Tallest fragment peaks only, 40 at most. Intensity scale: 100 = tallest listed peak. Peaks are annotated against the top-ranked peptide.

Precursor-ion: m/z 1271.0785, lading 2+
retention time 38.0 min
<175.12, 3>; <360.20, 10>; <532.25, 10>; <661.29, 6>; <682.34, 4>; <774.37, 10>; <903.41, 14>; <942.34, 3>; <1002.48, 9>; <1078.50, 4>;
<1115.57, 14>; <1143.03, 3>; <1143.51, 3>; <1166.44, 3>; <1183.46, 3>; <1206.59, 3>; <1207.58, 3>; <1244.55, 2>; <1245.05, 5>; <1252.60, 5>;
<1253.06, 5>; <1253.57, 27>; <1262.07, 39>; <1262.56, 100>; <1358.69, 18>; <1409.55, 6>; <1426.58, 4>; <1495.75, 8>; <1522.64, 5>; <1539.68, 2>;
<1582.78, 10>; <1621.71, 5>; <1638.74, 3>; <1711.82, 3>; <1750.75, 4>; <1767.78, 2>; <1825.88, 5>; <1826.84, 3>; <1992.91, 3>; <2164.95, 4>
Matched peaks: y1 +R = 175.12 | y3 +NA = 360.20 | y5 +GD = 532.25 | y6 +E = 661.29 | y7 +L = 774.37 | y8 +E = 903.41 | y9 +V = 1002.48 | y10 +L = 1115.57 | y13 +SGV = 1358.69 | y14 +H = 1495.75 | y15 +S = 1582.78 | y16 +E = 1711.82 | y17 +N = 1825.88 | y20++ +NSE = 1078.50 | y21++ +E = 1143.03 | b10 = 1183.46 | b13 +SGV = 1426.58 | b14 +L = 1539.68 | b15 +V = 1638.74 | b16 +E = 1767.78 | b8-NH3 = 942.34 | b10-NH3 = 1166.44 | b13-NH3 = 1409.55 | b14-NH3 = 1522.64 | b15-NH3 = 1621.71 | b16-NH3 = 1750.75 | b20-NH3 = 2164.95 | prec-H2O++ = 1262.07 | prec-NH3++ = 1262.56
Peptide matches:
* QQENSENESHSGVLVELEGDNAR (very high)
Modified residues: none
Precursor error: +1.9 ppm
Explained intensity: 84%
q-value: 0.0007
Specificity: one end was not made by the enzyme

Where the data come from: The peptides come from proteins digested with trypsin. Instrument and fragmentation method: Orbitrap Fusion, HCD.